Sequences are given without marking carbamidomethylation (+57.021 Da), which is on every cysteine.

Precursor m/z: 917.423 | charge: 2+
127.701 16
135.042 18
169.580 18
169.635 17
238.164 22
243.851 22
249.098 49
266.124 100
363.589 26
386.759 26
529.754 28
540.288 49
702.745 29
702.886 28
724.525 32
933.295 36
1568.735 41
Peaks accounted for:
y4	540.288
y12	1568.735
b2 +HQ	266.124
b2-NH3	249.098
Hits:
  HQTQCYTFLDHQQK - 0.60
  another sequence or form - 0.40

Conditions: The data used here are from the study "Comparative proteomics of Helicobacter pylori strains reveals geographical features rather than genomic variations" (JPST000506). Experimental condition: organism: Helicobacter pylori. The digesting enzyme was trypsin.